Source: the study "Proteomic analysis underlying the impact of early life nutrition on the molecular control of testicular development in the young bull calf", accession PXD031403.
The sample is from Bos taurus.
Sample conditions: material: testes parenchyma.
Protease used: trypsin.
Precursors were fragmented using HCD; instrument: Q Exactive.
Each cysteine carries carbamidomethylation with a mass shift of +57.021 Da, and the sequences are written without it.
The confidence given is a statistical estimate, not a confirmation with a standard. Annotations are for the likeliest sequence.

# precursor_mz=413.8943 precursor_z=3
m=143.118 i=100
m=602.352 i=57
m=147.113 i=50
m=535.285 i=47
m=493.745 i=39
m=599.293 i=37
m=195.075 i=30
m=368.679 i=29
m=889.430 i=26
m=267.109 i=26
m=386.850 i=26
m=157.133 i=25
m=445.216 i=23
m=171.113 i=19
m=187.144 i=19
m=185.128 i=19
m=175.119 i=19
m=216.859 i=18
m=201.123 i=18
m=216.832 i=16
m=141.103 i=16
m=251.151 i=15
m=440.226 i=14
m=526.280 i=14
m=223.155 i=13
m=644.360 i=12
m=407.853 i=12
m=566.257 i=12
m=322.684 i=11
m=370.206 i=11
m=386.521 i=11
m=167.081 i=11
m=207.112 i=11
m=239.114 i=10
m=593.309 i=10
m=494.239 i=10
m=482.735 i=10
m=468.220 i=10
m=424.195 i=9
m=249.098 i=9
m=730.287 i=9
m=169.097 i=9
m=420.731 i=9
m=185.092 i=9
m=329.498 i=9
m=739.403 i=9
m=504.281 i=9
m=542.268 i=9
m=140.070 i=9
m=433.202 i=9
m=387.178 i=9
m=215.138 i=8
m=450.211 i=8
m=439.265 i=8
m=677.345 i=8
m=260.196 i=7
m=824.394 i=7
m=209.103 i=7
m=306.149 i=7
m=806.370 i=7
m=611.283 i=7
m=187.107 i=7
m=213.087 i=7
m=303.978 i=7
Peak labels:
147.113 → y1 +K
602.352 → y6
739.403 → y7 +H
370.206 → y7²⁺
420.731 → y8²⁺ +T
535.285 → y11²⁺ +GAT
171.113 → b2 +GL
526.280 → y11-H2O²⁺
143.118 → a2
Sequence: GLGATTHPTASVK (good)
Chemical formula: C53H90N16O18; Theoretical neutral mass: 1238.6619 Da; Mass error: -0.7 ppm; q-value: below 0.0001; From protein: Hexokinase-2 (HK2, A0A3Q1LZ02); Position in protein: 50-62; Neutral mass: 1238.661 Da; Order not shown by the fragments: G1-L2, G3-T5, P8-V12